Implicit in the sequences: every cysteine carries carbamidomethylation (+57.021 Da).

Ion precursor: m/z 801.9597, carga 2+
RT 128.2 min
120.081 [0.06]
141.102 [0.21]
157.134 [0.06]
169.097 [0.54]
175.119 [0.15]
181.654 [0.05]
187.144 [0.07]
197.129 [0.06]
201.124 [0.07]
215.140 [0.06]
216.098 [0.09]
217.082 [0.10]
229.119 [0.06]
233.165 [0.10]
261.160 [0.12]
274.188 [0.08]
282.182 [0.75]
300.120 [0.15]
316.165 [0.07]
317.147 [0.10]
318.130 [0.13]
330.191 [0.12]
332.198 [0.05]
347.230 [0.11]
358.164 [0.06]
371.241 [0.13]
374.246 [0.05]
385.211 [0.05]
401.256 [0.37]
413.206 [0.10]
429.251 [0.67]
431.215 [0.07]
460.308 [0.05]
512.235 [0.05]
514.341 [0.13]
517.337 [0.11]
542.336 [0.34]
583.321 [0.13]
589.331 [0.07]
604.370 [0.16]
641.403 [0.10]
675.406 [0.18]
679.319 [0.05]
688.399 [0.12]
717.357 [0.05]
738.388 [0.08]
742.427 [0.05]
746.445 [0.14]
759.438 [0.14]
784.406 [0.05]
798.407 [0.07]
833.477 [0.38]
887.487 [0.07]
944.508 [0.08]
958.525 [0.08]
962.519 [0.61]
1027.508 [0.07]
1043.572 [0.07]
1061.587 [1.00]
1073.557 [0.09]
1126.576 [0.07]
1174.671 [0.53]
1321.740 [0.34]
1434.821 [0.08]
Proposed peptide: PALFIVESAASGLTVK, probability 99%
Modifications: none
Chemical formula: C74H123N17O22
Theoretical neutral mass: 1601.9029 Da
Mass error: +1.2 ppm
Intensity explained: 76%
Backbone bonds with an ion: 11 of 15
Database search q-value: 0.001
Protein: Probable acyl-CoA dehydrogenase FadE24 (fadE24, P95187)
Residues: 282-297
Protein's organism: Mycobacterium tuberculosis
Observed mass: 1601.905 Da
Order not shown by the fragments: P1-A2, G12-L13, T14-K16
Ion assignments:
120.081 → imm F
141.102 → a_2
169.097 → b_2
187.144 → internal LT-CO
197.129 → internal LT-H2O
201.124 → internal TV
215.140 → internal LT
216.098 → internal ASG
217.082 → internal ES
229.119 → internal VE
233.165 → internal LF-CO
261.160 → internal LF
282.182 → b_3
317.147 → internal SAAS
332.198 → internal ALF
347.230 → y_3
374.246 → internal LFI
401.256 → a_4
429.251 → b_4
514.341 → a_5
517.337 → y_5
542.336 → b_5
604.370 → y_6
641.403 → b_6
675.406 → y_7
746.445 → y_8
833.477 → y_9
944.508 → y_10-H2O
962.519 → y_10
1043.572 → y_11-H2O
1061.587 → y_11
1174.671 → y_12
1321.740 → y_13
1434.821 → y_14

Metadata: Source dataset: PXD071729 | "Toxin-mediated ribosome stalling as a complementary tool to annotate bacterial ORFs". The sample is from Mycobacterium tuberculosis H37Rv. The protein sample was treated with trypsin for digestion. Measured on Orbitrap Eclipse.